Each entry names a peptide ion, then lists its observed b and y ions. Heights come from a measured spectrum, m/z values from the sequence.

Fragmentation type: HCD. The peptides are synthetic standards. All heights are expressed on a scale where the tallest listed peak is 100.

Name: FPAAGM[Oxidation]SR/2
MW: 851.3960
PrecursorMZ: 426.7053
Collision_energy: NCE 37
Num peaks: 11
175.119 12 y1
245.128 27 b2
262.151 7 y2
316.166 6 b3
353.171 28 y7 2+
409.186 1 y3
466.208 20 y4
537.245 71 y5
591.260 3 b6
608.282 100 y6
705.335 8 y7

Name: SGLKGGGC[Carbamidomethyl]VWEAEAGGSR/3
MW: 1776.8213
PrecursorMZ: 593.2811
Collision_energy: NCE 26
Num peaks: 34
145.061 1 b2
175.119 2 y1
224.119 1 y5 2+
258.145 1 b3
262.151 2 y2
288.640 1 y6 2+
319.172 9 y3
324.159 2 y7 2+
359.171 11 b8 2+
376.194 53 y4
386.240 2 b4
388.680 1 y8 2+
408.705 8 b9 2+
447.231 53 y5
481.720 13 y9 2+
500.283 2 b6
501.745 35 b10 2+
531.254 1 y10 2+
557.304 2 b7
566.266 29 b11 2+
576.274 55 y6
601.785 13 b12 2+
647.311 100 y7
666.306 8 b13 2+
701.825 3 b14 2+
717.335 34 b8
776.353 67 y8
816.403 98 b9
817.391 34 y16 2+
962.433 26 y9
1002.483 18 b10
1061.501 1 y10
1131.525 6 b11
1202.562 2 b12

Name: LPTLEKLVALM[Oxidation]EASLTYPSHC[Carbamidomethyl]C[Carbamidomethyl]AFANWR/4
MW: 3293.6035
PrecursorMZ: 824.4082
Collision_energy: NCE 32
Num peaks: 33
175.119 21 y1
211.144 27 b2
312.192 13 b3
361.198 7 y2
425.276 3 b4
475.241 8 y3
483.305 6 b9 2+
539.847 5 b10 2+
546.278 13 y4
554.318 10 b5
611.256 20 y9 2+
613.365 7 b11 2+
654.772 6 y10 2+
677.886 8 b12 2+
682.413 11 b6
693.347 13 y5
703.298 100 y11 2+
764.384 10 y6
784.830 35 y12 2+
835.354 44 y13 2+
891.896 18 y14 2+
894.566 9 b8
924.414 14 y7
935.412 48 y15 2+
965.603 21 b9
970.930 19 y16 2+
1035.451 19 y17 2+
1078.687 7 b10
1084.445 24 y8
1108.969 9 y18 2+
1221.504 7 y9
1308.536 8 y10
1405.589 43 y11

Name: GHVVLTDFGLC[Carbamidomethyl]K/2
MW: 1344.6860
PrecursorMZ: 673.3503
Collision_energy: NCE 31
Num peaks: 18
147.113 29 y1
195.088 100 b2
294.156 75 b3
307.143 22 y2
393.224 23 b4
420.228 3 y3
477.249 11 y4
506.309 8 b5
576.310 2 y10 2+
600.298 3 b11 2+
624.317 20 y5
722.383 6 b7
739.344 10 y6
840.392 20 y7
926.473 5 b9
953.476 27 y8
1052.544 37 y9
1151.613 24 y10

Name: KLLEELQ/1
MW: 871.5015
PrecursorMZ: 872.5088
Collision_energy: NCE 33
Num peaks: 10
147.076 52 y1
242.186 20 b2
260.160 51 y2
355.270 52 b3
389.203 5 y3
484.313 48 b4
518.246 10 y4
613.356 77 b5
631.330 11 y5
726.440 100 b6

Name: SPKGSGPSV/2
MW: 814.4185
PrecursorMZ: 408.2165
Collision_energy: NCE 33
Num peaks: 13
118.086 41 y1
185.092 10 b2
205.118 6 y2
302.171 5 y3
306.161 6 b7 2+
313.187 6 b3
364.701 3 y8 2+
370.208 5 b4
457.241 6 b5
514.262 100 b6
611.315 7 b7
631.341 6 y7
698.347 16 b8